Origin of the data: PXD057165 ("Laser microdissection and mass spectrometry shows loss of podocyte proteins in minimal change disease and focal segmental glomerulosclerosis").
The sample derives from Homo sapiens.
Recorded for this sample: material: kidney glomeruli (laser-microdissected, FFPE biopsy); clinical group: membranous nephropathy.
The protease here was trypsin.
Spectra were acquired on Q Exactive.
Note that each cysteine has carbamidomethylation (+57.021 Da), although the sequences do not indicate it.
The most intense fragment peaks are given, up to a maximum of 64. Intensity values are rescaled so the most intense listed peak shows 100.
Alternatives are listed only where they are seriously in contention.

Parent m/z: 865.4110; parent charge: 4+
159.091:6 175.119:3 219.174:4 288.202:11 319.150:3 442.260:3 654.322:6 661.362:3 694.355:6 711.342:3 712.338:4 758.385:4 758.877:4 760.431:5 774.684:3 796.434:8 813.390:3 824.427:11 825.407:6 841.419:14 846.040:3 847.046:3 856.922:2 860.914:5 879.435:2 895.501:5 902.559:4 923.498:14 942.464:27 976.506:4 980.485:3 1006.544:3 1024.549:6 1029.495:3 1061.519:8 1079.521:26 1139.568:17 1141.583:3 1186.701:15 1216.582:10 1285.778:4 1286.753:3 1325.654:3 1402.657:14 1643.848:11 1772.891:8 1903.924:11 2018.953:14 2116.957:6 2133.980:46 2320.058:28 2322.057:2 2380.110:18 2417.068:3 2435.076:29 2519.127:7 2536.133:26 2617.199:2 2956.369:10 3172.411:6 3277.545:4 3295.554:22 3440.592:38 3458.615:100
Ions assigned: 175.119 y1 +R, 288.202 y2 +L, 694.355 y5 +YNE, 841.419 y6 +F, 942.464 y7 +T, 1079.521 y8 +H, 1216.582 y9 +H, 1402.657 y10 +W, 758.385 y11²⁺ +I, 1643.848 y12 +K, 1772.891 y13 +E, 1903.924 y14 +M, 2018.953 y15 +D, 2133.980 y16 +D, 2320.058 y17 +W, 2435.076 y18 +N[Deamidated], 2536.133 y19 +T, 846.040 y19³⁺, 2956.369 y23, 3295.554 y26 +PIE, 923.498 b8, 1024.549 b9 +T, 1139.568 b10 +N[Deamidated], 1325.654 b11 +W, 2380.110 b19, 1061.519 y8-H2O, 2116.957 y16-NH3, 2417.068 y18-H2O, 2519.127 y19-NH3, 3277.545 y26-H2O, 1006.544 b9-H2O, 654.322 b11-H2O²⁺, 712.338 b12-NH3²⁺, 895.501 a8, 860.914 prec-H2O⁴⁺, 3458.615 prec, 159.091 Imm-W
First choice: YPIEHGIITN[Deamidated]WDDMEKIWHHTFYNELR - 0.99
Modified residues: deamidation on N10 | Theoretical neutral mass: 3457.6190 Da | Mass error: -1.2 ppm | Intensity explained: 78% | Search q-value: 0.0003 | Residues whose order the peaks leave open: P2-E4, H5-I8, Y23-E25